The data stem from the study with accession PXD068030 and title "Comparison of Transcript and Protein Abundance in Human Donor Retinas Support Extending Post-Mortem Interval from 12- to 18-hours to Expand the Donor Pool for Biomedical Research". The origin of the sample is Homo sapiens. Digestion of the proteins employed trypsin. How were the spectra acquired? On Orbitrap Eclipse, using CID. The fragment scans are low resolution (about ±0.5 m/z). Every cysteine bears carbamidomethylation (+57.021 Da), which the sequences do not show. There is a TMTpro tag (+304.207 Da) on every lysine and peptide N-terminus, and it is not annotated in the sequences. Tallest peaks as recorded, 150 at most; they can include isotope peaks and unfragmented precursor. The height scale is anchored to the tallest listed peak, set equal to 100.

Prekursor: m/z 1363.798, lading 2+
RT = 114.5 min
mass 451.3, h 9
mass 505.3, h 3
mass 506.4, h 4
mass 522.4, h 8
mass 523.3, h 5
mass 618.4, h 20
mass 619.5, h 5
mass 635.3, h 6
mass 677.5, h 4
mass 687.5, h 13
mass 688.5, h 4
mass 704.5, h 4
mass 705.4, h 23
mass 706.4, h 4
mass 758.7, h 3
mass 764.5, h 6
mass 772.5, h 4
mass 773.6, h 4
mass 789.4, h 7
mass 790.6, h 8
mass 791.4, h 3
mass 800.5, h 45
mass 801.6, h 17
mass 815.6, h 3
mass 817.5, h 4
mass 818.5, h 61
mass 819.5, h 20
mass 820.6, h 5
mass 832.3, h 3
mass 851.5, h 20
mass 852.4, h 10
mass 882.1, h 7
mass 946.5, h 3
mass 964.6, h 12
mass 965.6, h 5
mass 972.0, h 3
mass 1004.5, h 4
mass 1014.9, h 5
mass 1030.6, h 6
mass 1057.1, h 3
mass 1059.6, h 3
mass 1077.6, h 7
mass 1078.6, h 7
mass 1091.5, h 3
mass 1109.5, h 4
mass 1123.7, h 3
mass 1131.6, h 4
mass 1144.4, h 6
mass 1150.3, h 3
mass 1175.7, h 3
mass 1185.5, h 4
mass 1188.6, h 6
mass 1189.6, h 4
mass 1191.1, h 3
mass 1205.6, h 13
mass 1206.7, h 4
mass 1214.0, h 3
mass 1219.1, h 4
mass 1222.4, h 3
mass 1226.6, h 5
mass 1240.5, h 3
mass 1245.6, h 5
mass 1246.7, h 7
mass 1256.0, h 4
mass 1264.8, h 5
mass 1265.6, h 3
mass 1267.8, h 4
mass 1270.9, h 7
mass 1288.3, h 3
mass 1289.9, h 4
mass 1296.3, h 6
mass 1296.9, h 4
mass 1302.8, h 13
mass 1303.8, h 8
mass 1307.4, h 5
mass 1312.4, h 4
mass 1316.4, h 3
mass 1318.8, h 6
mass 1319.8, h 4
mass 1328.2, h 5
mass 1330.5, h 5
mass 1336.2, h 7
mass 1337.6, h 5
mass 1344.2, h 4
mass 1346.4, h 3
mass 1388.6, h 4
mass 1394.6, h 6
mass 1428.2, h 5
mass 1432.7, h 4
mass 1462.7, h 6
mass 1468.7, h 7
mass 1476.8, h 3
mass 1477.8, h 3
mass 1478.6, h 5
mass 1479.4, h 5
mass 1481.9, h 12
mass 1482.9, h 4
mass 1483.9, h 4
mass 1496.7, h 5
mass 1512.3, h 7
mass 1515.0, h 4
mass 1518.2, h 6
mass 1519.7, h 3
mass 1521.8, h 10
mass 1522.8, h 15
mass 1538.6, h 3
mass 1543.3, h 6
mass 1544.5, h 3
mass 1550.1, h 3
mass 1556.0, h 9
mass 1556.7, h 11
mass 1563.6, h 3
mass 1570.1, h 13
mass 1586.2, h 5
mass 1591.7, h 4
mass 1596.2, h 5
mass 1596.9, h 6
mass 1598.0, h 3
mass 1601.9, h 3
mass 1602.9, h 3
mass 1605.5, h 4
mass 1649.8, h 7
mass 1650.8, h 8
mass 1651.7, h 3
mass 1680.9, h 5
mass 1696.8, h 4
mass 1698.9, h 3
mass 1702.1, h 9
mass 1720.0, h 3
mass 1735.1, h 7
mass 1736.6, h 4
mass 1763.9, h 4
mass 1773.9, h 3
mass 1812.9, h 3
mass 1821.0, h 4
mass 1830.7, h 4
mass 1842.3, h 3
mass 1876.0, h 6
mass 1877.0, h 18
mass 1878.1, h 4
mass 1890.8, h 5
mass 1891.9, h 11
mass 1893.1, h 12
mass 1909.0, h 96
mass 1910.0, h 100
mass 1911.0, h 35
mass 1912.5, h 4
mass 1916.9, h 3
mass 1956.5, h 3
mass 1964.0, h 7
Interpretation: SLLSIPNTDYIQLLSEIAK
Posterior probability: 0.99
Elemental formula: C112[13C]14H210N24[15N]4O37 | Matched intensity: 53% | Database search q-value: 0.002 | Organism: Homo sapiens | Neutral mass: 2725.581 Da | Stretches of unproven order: S1-L3, P6-T8
Peak assignments: 1910.0 is y14+i | 1909.0 is y14 | 818.5 is b5 | 800.5 is b5-H2O | 705.4 is b4 | 819.5 is b5+i | 618.4 is b3 | 851.5 is y5 | 801.6 is b5-H2O+i | 1205.6 is y8 | 687.5 is b4-H2O | 1481.9 is y10 | 964.6 is y6 | 1893.1 is y14-NH3+i | 1891.9 is y14-NH3 | 852.4 is y5+i | 1521.8 is b11 | 451.3 is y1 | 790.6 is a5 | 1650.8 is b12+i | 522.4 is y2 | 1649.8 is b12 | 1077.6 is y7 | 764.5 is y4 | 1596.9 is y11 | 635.3 is y3 | 1318.8 is y9 | 1876.0 is b14 | 965.6 is y6+i | 619.5 is b3+i | 1680.9 is y12-NH3 | 1245.6 is b9 | 688.5 is b4-H2O+i | 1319.8 is y9+i | 677.5 is a4 | 1482.9 is y10+i | 1206.7 is y8+i | 706.4 is b4+i | 1598.0 is y11+i